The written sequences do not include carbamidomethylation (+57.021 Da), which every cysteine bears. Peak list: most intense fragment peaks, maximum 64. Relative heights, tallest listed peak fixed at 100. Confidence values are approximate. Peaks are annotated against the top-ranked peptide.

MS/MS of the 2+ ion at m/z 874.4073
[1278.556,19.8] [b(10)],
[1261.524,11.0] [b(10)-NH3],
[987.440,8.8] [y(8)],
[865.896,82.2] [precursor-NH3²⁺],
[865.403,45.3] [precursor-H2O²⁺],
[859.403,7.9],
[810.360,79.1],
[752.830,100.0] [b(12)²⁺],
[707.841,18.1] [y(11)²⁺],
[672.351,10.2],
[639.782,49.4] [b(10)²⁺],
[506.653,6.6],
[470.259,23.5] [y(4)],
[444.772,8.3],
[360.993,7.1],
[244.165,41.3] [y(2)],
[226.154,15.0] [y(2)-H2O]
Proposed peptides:
- FGERRDEQMEPEPK [90%]
Formula: C73H114N22O26S
Bonds covered: 4 of 13
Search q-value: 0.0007
Protein: Pentatricopeptide repeat-containing protein 1, mitochondrial (PTCD1, O75127)
Residues: 114-127
Precursor neutral mass: 1746.800 Da

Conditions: The study covers Homo sapiens and Mus musculus. Digestion: trypsin. The instrument used was Q Exactive.